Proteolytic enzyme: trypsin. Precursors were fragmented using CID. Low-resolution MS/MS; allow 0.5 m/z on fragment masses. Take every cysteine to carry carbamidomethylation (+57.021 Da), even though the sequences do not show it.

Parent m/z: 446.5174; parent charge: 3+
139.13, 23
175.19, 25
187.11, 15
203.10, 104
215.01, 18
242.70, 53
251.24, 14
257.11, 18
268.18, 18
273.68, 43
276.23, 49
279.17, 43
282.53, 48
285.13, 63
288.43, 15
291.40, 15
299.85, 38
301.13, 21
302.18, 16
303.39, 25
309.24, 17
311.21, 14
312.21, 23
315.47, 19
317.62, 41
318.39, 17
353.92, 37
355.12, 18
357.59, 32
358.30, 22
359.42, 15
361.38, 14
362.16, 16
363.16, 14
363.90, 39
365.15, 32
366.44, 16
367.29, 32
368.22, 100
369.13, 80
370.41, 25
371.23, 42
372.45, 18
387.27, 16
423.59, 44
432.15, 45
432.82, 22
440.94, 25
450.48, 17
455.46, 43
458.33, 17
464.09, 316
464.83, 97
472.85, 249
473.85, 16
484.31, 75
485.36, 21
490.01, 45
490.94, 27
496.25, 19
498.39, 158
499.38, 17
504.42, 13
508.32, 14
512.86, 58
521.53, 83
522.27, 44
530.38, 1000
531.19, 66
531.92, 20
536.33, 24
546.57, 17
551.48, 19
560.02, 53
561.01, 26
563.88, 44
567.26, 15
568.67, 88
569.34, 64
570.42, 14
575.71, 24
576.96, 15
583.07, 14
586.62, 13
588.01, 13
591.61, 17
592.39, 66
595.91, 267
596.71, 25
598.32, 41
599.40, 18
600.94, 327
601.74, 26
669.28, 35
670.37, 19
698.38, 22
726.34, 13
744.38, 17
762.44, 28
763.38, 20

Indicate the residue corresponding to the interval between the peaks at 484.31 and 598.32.
The step is 114.01; asparagine (N) has residue mass 114.04 and matches it.

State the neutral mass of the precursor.
Take the m/z, subtract 1.00728, multiply what remains by 3, and you get 1336.530 Da.

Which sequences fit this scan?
{"M(ox)MDQM(ox)ANHATR": 0.90, "MM(ox)DQM(ox)ANHATR": 0.10}

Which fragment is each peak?
y1 (175.19), y2 (276.23), y4 (484.31), y5 (598.32), y8++ (472.85), y9++ (530.38), y10++ (595.91), b2 (279.17), b4 (522.27), y9-H2O++ (521.53), y4 M+1 (485.36), y5 M+1 (599.40)

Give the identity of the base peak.
m/z 530.38 corresponds to y9++, i.e. the last 9 residues (DQMANHATR), charge 2+.

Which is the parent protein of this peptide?
SpoVR family protein (B9G79_17170, A0A1Z3NCL0, Bdellovibrio bacteriovorus), residues 125 to 135; the same sequence is also encoded elsewhere (other genes: 3).

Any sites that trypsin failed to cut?
None present.

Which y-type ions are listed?
y1, y2, y4, y5, y8, y9 and y10.